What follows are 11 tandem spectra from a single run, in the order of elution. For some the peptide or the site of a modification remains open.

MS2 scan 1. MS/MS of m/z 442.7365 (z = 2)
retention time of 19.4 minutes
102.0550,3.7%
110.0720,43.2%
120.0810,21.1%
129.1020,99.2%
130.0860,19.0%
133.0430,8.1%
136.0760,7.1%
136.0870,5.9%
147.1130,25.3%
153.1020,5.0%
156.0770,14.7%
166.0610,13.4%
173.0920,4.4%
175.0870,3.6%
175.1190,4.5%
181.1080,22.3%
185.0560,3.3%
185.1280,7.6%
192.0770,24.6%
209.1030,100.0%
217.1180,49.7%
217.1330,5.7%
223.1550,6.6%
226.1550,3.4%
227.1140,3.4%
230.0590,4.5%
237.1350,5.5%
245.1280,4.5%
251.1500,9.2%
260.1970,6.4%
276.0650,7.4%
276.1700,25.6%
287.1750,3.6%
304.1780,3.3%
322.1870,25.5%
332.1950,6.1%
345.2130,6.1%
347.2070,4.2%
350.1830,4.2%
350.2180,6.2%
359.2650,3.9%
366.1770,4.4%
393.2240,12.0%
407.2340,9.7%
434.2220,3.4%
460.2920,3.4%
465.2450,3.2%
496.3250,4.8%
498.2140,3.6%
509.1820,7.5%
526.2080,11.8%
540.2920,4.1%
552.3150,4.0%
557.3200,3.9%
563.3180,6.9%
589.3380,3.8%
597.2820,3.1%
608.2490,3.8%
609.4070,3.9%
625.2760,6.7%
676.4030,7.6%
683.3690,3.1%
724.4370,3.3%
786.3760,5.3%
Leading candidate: C[Carbamidomethyl]DIHVLK, high
Mods: carbamidomethylation on C1
Error: -0.1 ppm
Share of listed intensity explained: 34%
Measured neutral mass: 883.458 Da
Stretches of unproven order: none
Annotated peaks:
- imm. H, 110.0720
- y1-H2O, 129.1020
- y1-NH3, 130.0860
- a1, 133.0430
- y1, 147.1130
- y2, 260.1970
- b2, 276.0650
- y3, 359.2650
- parent-NH3++, 434.2220
- y4, 496.3250
- a4, 498.2140
- b4, 526.2080
- a5, 597.2820
- y5, 609.4070
- b5, 625.2760
- y6, 724.4370

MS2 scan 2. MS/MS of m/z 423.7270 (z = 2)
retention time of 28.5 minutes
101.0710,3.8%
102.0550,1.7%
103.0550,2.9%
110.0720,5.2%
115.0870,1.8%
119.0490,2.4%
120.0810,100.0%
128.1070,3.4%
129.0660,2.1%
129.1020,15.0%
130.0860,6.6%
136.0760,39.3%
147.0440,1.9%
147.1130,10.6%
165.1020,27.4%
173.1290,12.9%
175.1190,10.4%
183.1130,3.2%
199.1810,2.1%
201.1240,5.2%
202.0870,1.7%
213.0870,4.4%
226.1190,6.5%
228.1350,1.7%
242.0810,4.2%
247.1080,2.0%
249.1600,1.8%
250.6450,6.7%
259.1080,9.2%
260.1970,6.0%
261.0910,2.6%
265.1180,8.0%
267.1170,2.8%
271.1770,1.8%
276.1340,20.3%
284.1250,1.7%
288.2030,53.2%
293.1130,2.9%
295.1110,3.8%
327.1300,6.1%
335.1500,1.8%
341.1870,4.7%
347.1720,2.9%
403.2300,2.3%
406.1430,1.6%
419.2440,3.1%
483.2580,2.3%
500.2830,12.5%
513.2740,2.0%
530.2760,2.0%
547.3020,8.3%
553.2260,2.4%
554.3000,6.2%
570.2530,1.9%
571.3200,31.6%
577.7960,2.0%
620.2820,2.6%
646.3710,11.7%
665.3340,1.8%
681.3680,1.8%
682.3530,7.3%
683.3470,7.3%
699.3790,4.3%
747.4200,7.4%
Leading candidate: FQAPDLR, high
Mods: none
Error: -0.1 ppm
Share of listed intensity explained: 52%
Measured neutral mass: 845.439 Da
Stretches of unproven order: none
Annotated peaks:
- imm. Q, 101.0710
- imm. F, 120.0810
- y1, 175.1190
- PD internal, 213.0870
- y4++, 250.6450
- b2-NH3, 259.1080
- y2-NH3, 271.1770
- b2, 276.1340
- APD internal, 284.1250
- y2, 288.2030
- y6-H2O++, 341.1870
- b3, 347.1720
- y3, 403.2300
- y4-NH3, 483.2580
- y4, 500.2830
- y5, 571.3200
- y6-H2O, 681.3680
- y6-NH3, 682.3530
- y6, 699.3790

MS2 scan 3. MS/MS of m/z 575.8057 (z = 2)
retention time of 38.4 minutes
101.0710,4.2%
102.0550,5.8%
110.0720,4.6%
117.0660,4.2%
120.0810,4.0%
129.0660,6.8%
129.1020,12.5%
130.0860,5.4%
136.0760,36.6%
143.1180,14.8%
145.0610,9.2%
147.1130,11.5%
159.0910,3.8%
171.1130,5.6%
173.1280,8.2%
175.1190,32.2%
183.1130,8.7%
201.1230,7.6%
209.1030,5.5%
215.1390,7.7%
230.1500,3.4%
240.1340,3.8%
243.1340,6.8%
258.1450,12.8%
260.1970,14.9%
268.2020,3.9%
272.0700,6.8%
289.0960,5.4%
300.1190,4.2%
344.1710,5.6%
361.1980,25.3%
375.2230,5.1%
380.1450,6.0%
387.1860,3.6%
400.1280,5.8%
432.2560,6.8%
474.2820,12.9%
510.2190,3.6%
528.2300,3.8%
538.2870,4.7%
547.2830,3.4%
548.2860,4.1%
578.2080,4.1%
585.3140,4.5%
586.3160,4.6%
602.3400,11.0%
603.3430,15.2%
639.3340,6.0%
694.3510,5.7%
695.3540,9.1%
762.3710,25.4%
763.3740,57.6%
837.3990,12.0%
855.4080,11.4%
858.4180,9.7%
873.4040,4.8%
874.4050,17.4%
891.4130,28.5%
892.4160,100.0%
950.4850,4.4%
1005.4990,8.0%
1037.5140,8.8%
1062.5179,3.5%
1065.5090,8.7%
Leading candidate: LSIS[Dehydrated]ETYDLK, low / LSISE[Dehydrated]TYDLK, very low
The fragments leave the site open.
Measured neutral mass: 1149.597 Da
Annotated peaks, taking the likeliest candidate:
- imm. E, 102.0550
- y1-H2O, 129.1020
- y1-NH3, 130.0860
- imm. Y, 136.0760
- y1, 147.1130
- a2, 173.1280
- b2-H2O, 183.1130
- b2, 201.1230
- y2, 260.1970
- S[Dehydrated]ET internal, 300.1190
- y3, 375.2230
- TYD internal, 380.1450
- y4, 538.2870
- y5, 639.3340
- y7, 837.3990
- b8-H2O, 873.4040
- b8, 891.4130
- y8, 950.4850
- y9, 1037.5140

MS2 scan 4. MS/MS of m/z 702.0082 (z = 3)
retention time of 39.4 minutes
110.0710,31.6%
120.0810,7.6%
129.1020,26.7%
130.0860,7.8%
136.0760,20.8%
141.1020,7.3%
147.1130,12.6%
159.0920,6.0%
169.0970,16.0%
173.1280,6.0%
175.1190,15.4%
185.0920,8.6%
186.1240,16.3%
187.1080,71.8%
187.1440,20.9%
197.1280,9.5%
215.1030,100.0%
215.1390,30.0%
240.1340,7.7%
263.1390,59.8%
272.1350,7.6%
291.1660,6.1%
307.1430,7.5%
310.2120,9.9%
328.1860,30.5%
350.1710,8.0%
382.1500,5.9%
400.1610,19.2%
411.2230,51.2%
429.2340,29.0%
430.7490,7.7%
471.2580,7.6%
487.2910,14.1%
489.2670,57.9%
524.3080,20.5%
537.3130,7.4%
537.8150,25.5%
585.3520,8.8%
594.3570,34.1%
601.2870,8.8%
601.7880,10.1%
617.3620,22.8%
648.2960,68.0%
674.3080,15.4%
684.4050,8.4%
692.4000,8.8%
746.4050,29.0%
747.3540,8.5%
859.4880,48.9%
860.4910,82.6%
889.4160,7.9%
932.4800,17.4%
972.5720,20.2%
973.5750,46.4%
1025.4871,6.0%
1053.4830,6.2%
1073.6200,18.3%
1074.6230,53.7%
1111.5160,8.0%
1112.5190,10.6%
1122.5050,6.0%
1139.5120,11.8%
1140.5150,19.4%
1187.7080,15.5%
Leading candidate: DFHVDEQTTVK[Carbamidomethyl]VPMMNR, low
Measured neutral mass: 2103.003 Da
Annotated peaks:
- imm. H, 110.0710
- imm. F, 120.0810
- y1, 175.1190
- y2-NH3, 272.1350
- b3-H2O, 382.1500
- b3, 400.1610
- y5, 648.2960
- y7, 932.4800

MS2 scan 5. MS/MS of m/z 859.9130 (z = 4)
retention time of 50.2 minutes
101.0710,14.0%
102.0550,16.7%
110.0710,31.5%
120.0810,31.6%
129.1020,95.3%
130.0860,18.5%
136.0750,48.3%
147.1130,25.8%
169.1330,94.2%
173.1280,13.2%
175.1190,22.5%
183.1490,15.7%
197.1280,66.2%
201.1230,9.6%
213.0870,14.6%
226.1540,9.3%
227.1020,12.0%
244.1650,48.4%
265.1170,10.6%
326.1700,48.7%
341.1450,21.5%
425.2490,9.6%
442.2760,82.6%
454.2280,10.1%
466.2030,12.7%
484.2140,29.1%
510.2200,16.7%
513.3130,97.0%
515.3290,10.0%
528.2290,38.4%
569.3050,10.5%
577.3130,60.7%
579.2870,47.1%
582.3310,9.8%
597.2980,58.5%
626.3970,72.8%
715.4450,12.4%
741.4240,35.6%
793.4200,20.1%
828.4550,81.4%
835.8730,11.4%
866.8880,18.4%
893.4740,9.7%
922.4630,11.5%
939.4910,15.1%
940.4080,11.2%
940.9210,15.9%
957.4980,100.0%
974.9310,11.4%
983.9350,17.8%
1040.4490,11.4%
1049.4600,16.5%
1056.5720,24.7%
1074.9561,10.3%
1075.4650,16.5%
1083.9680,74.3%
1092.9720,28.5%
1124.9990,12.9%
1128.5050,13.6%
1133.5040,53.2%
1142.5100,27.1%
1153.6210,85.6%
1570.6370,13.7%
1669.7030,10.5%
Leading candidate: SGTHTLPVEQGDMQGH[Carbamidomethyl]FSMSVPVESDIAPVAR, low / SGTHTLPVEQGDM[Carbamidomethyl]QGHFSMSVPVESDIAPVAR, very low / SGTHTLPVEQGD[Carbamidomethyl]MQGHFSMSVPVESDIAPVAR, very low
The fragments leave the site open.
Measured neutral mass: 3435.623 Da
Annotated peaks, taking the likeliest candidate:
- imm. Q, 101.0710
- imm. E, 102.0550
- imm. H, 110.0710
- imm. F, 120.0810
- PV-CO internal, 169.1330
- y1, 175.1190
- PV internal, 197.1280
- PVE internal, 326.1700
- y4-NH3, 425.2490
- y4, 442.2760
- PVEQ internal, 454.2280
- b5-H2O, 466.2030
- b5, 484.2140
- y5, 513.3130
- PVESD internal, 528.2290
- a6, 569.3050
- y11++, 577.3130
- b6-H2O, 579.2870
- b6, 597.2980
- y6, 626.3970
- y7, 741.4240
- b8, 793.4200
- y8, 828.4550
- b16++, 866.8880
- b9, 922.4630
- y9-H2O, 939.4910
- y9, 957.4980
- b18-H2O++, 974.9310
- b18++, 983.9350
- b19-H2O++, 1040.4490
- b19++, 1049.4600
- y10, 1056.5720
- b20-H2O++, 1083.9680
- b20++, 1092.9720
- b21-H2O++, 1133.5040
- b21++, 1142.5100
- y11, 1153.6210

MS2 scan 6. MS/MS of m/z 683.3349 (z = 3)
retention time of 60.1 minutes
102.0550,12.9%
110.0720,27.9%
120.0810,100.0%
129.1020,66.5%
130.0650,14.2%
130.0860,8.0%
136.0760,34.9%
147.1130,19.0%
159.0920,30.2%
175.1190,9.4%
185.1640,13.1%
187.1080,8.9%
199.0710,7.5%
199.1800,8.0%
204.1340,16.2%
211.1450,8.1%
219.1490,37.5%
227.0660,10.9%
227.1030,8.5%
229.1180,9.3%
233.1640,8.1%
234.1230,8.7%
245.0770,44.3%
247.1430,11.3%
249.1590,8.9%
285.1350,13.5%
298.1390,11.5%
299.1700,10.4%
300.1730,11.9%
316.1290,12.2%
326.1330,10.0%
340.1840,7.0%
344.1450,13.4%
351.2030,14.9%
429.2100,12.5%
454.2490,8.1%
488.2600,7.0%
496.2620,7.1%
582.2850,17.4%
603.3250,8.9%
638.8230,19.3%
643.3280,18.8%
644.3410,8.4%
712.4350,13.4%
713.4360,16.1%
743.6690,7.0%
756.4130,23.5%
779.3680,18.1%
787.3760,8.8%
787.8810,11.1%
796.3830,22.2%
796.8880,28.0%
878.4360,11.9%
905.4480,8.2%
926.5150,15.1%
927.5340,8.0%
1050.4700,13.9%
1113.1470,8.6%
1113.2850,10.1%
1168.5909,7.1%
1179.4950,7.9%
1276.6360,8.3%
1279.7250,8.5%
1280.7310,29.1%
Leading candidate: EDVIWELLN[Ammonia-loss]HAQEHFGK, low / EDVIWELLNHAQ[Ammonia-loss]EHFGK, very low
The fragments leave the site open.
Measured neutral mass: 2046.983 Da
Annotated peaks, taking the likeliest candidate:
- a1, 102.0550
- imm. H, 110.0720
- imm. F, 120.0810
- y1-H2O, 129.1020
- y1-NH3, 130.0860
- y1, 147.1130
- imm. W, 159.0920
- y2-NH3, 187.1080
- y2, 204.1340
- b2-H2O, 227.0660
- b2, 245.0770
- HF internal, 285.1350
- IW internal, 300.1730
- WE internal, 316.1290
- b3-H2O, 326.1330
- b3, 344.1450
- y3, 351.2030
- IWE internal, 429.2100
- y4, 488.2600
- y10++, 582.2850
- y11++, 638.8230
- y13-H2O++, 787.3760
- y13-NH3++, 787.8810
- y13++, 796.3830
- y13++ isotope, 796.8880
- y9, 1050.4700
- y11, 1276.6360

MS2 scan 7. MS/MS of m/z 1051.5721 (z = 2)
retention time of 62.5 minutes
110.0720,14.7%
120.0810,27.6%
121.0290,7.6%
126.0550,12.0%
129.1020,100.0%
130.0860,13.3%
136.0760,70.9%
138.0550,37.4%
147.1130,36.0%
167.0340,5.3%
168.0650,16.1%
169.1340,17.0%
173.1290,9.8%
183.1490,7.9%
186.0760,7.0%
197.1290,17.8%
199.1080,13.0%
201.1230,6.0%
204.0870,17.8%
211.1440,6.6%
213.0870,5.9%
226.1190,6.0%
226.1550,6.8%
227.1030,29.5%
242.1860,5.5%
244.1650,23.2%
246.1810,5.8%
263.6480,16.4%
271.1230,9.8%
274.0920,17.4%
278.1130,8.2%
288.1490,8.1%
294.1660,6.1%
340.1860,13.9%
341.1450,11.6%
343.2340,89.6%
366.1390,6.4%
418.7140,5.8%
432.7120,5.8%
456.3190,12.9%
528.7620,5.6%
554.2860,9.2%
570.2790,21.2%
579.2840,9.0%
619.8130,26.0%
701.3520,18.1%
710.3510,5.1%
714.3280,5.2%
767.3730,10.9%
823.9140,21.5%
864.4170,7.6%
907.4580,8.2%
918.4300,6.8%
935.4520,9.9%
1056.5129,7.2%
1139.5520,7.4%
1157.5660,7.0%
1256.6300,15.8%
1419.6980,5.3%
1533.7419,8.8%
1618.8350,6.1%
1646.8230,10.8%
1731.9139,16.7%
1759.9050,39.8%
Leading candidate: MRPEAELSAATVYNLLPVK, high
Mods: none
Error: +2.6 ppm
Share of listed intensity explained: 69%
Measured neutral mass: 2101.130 Da
Stretches of unproven order: M1-R2, P3-E6, L7-A10
Annotated peaks:
- y1-H2O, 129.1020
- y1-NH3, 130.0860
- imm. Y, 136.0760
- y1, 147.1130
- PV-CO internal, 169.1340
- LS-CO internal, 173.1290
- LP-CO internal, 183.1490
- PV internal, 197.1290
- PE-CO internal, 199.1080
- LS internal, 201.1230
- LP internal, 211.1440
- PE internal, 227.1030
- y2, 246.1810
- b2-NH3, 271.1230
- YN internal, 278.1130
- b2, 288.1490
- y3, 343.2340
- y4, 456.3190
- b10++, 528.7620
- b11-H2O++, 570.2790
- b11++, 579.2840
- b12-H2O++, 619.8130
- b13-H2O++, 701.3520
- b13++, 710.3510
- b6, 714.3280
- b14++, 767.3730
- b15++, 823.9140
- b10, 1056.5129
- b11-H2O, 1139.5520
- b11, 1157.5660
- b12, 1256.6300
- b13, 1419.6980
- b14, 1533.7419
- a15, 1618.8350
- b15, 1646.8230
- a16, 1731.9139
- b16, 1759.9050

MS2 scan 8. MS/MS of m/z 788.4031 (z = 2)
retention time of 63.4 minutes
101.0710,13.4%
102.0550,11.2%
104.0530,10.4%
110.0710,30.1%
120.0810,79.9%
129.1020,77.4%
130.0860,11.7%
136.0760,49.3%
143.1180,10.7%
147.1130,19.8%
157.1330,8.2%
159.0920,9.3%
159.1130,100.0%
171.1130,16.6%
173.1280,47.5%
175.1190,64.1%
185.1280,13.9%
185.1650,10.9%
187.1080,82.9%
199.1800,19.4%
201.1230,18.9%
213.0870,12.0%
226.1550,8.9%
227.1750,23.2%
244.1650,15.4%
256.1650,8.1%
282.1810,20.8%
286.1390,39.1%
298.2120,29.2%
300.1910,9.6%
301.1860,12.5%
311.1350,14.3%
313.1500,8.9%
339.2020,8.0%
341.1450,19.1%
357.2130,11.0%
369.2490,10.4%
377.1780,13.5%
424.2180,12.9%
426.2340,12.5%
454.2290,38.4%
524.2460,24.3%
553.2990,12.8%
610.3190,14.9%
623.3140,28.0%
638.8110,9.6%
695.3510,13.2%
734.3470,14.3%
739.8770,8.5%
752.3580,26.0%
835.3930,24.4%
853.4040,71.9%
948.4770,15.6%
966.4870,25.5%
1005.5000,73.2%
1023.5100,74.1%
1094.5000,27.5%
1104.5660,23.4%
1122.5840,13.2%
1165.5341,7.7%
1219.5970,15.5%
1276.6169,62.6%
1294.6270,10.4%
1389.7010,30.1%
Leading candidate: SVLGD[Dehydrated]VGITEVFSDR, fairly high
Mods: dehydration on D5
Error: -1.5 ppm
Share of listed intensity explained: 64%
Measured neutral mass: 1574.792 Da
Stretches of unproven order: S1-V2, S13-D14
Annotated peaks:
- imm. E, 102.0550
- imm. F, 120.0810
- LG-CO internal, 143.1180
- a2, 159.1130
- LG internal, 171.1130
- y1, 175.1190
- b2, 187.1080
- b3-H2O, 282.1810
- b3, 300.1910
- GD[Dehydrated]VG internal, 311.1350
- b4-H2O, 339.2020
- b4, 357.2130
- y3, 377.1780
- a5, 426.2340
- b5, 454.2290
- y4, 524.2460
- b6, 553.2990
- b7, 610.3190
- y5, 623.3140
- y12++, 638.8110
- y13++, 695.3510
- y6-H2O, 734.3470
- y6, 752.3580
- y7-H2O, 835.3930
- y7, 853.4040
- y8-H2O, 948.4770
- y8, 966.4870
- y9-H2O, 1005.5000
- y9, 1023.5100
- y10-H2O, 1104.5660
- y10, 1122.5840
- y11, 1219.5970
- y12, 1276.6169
- y13, 1389.7010

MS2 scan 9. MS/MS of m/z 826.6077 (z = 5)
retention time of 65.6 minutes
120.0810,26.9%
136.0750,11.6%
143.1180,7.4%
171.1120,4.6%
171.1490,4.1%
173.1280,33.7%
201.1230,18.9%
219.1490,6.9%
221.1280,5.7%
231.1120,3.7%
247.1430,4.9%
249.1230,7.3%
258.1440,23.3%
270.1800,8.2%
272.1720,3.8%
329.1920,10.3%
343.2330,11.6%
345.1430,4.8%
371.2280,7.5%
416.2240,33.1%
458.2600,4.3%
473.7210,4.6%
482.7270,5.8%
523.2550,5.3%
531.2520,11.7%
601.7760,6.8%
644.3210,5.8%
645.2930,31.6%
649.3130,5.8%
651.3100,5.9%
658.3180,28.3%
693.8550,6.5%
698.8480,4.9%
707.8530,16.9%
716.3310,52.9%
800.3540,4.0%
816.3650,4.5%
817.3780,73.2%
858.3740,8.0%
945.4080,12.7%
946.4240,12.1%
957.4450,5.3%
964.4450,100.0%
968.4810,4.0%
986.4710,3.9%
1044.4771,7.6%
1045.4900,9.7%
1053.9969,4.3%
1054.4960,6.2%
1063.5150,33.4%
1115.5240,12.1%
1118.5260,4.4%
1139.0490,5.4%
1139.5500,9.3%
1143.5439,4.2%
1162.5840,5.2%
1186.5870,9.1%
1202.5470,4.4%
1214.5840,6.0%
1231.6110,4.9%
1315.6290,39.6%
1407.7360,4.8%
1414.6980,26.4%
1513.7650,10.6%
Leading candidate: DQHHLGSPSRLSVGEQPDVTHDPYEFLQSPEPAASAKT at M+1, low
Measured neutral mass: 4128.002 Da (M+1 peak)
Annotated peaks:
- imm. F, 120.0810
- imm. Y, 136.0750
- b12-H2O++, 649.3130
- b12++, 658.3180
- b13-H2O++, 698.8480
- b13++, 707.8530
- b10, 1115.5240
- y31+++, 1118.5260
- b12, 1315.6290
- b13, 1414.6980

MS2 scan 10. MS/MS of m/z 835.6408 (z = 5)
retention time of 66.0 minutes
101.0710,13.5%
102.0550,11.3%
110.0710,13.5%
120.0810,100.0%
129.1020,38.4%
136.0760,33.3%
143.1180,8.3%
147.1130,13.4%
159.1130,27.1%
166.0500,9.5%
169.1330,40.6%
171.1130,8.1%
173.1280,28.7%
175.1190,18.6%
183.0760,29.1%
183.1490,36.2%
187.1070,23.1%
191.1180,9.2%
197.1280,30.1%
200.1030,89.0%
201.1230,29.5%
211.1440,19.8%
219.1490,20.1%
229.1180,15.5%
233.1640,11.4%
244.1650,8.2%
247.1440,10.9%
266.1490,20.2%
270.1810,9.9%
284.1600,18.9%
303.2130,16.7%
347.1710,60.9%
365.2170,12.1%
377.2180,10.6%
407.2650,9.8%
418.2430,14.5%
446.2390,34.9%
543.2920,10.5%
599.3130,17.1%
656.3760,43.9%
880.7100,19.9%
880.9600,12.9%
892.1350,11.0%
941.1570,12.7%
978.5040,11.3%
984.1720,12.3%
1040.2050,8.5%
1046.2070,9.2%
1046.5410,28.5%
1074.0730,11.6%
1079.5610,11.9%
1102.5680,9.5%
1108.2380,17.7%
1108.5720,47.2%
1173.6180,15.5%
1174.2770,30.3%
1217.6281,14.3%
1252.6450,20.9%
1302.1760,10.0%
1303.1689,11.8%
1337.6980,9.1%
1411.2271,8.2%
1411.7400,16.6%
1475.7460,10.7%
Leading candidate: AQFVPLPVSVSVEFAVAATDC[Carbamidomethyl]IAKEVVDPTK[Carboxymethyl]C[Carbamidomethyl]NLLAEK, very low / AQFVPLPVSVSVEFAVAATDC[Carbamidomethyl]IAK[Carboxymethyl]EVVDPTKC[Carbamidomethyl]NLLAEK, very low
The fragments leave the site open.
Measured neutral mass: 4173.168 Da
Annotated peaks, taking the likeliest candidate:
- imm. Q, 101.0710
- imm. E, 102.0550
- imm. F, 120.0810
- y1, 147.1130
- b2-NH3, 183.0760
- b2, 200.1030
- b3, 347.1710
- b4, 446.2390
- b5, 543.2920
- b6, 656.3760
- y24+++, 892.1350
- y25+++, 941.1570
- y26+++, 984.1720
- y28+++, 1046.2070
- y28+++ isotope, 1046.5410
- y30+++, 1108.2380
- y30+++ isotope, 1108.5720
- y32+++, 1173.6180
- y22++, 1252.6450
- y23++, 1302.1760
- y24++, 1337.6980
- y25++, 1411.2271
- y25++ isotope, 1411.7400
- y26++, 1475.7460

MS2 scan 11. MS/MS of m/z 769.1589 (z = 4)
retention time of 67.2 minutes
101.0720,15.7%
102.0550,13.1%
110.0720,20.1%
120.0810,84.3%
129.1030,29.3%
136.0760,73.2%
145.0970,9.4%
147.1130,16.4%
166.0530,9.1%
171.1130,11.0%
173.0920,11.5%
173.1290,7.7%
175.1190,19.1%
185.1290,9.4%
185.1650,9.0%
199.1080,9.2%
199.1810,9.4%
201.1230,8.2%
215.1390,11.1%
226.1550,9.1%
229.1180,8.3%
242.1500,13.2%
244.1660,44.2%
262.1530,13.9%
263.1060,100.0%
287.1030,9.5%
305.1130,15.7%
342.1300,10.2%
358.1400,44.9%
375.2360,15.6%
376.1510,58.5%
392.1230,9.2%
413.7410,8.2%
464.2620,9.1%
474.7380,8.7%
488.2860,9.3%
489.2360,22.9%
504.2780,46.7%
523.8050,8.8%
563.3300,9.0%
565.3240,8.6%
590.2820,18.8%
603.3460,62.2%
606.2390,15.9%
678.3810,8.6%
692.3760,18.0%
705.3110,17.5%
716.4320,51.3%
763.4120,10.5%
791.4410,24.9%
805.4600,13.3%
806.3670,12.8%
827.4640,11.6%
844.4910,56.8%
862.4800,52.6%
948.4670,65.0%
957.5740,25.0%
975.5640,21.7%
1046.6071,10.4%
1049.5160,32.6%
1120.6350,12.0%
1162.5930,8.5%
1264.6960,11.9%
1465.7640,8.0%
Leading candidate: VVH[Carbamidomethyl]AVEVALATFNAESNGSYLQLVEISR, medium
Measured neutral mass: 3072.606 Da
Annotated peaks:
- imm. Q, 101.0720
- imm. E, 102.0550
- imm. H, 110.0720
- imm. F, 120.0810
- imm. Y, 136.0760
- AT-CO internal, 145.0970
- AV internal, 171.1130
- AT internal, 173.0920
- IS-CO internal, 173.1290
- y1, 175.1190
- AL internal, 185.1290
- IS internal, 201.1230
- VE internal, 229.1180
- LQ internal, 242.1500
- y2, 262.1530
- y3, 375.2360
- y7-H2O++, 413.7410
- b4, 464.2620
- b9++, 488.2860
- y4, 504.2780
- b10++, 523.8050
- b5, 563.3300
- b11-H2O++, 565.3240
- y5, 603.3460
- b6, 692.3760
- y6, 716.4320
- b7, 791.4410
- y7-NH3, 827.4640
- y7, 844.4910
- b8, 862.4800
- y8, 957.5740
- b9, 975.5640
- b10, 1046.6071
- y9, 1120.6350
- y11, 1264.6960
- y13, 1465.7640

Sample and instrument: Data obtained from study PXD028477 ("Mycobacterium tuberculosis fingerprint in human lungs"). Species listed for the study: Homo sapiens and Mycobacterium tuberculosis H37Rv. Proteolytic enzyme: trypsin. Instrument of acquisition: Q Exactive HF-X.